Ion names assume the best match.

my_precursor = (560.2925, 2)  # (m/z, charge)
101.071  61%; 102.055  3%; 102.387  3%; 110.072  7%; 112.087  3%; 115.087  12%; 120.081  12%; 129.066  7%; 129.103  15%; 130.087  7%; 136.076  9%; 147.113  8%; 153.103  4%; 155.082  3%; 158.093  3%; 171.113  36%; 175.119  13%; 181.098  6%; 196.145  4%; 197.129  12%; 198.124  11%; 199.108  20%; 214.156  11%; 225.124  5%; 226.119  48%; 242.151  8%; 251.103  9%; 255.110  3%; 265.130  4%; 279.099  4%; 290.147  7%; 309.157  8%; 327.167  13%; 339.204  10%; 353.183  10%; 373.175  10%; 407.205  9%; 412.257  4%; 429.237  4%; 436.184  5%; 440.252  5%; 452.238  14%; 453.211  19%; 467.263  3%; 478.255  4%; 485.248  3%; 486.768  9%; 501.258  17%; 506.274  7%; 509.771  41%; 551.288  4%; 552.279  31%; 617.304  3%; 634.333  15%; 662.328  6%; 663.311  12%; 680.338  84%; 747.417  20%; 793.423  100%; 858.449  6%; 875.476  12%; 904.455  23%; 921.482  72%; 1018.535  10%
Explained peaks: y6 (793.423), y5 (680.338), y7 (921.482), immonium Q (101.071), internal PQ (226.119), y8++ (509.771), a2 (171.113), y4 (552.279), y7-NH3 (904.455), b2 (199.108), y3 (453.211), y8-NH3++ (501.258), y7-H2O++ (452.238), y1 (175.119), b3 (327.167), y5-NH3 (663.311), internal PQ-CO (198.124), internal QI-CO (214.156), y8 (1018.535), internal PQI (339.204), internal YS[+27.9949]-CO (251.103), immonium Y (136.076), internal QI (242.151), b3-H2O (309.157), y2 (290.147), y5-H2O (662.328), b2-H2O (181.098), y3-NH3 (436.184), b4 (440.252), p-H2O++ (551.288), a4 (412.257), internal YS[+27.9949] (279.099), immonium R-NH3 (112.087), internal PQIQ (467.263), y1-NH3 (158.093)
Peptide call: TPQIQVYS[+27.9949]R
ID confidence: 0.90
Molecular formula: C49H78N14O16 | Calculated monoisotopic mass: 1118.5720 Da | Mass error: -1.4 ppm | Intensity explained: 77% | Backbone bonds with an ion: 8 of 8 | Protein match: Beta-2-microglobulin (B2m, P01887) | Location: 24-32 | Taxon: Mus musculus | Order taken from the database: none

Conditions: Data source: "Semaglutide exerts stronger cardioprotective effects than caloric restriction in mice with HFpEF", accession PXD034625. Organism: Mus musculus. Aged female mice were fed a high-fat diet with angiotensin II infusion to model HFpEF, then treated with semaglutide, vehicle or pair feeding, and compared with chow controls. Left ventricle and plasma proteomes were measured. Sample conditions: material: blood plasma. Digestion: trypsin. The technique used to fragment the peptides was HCD.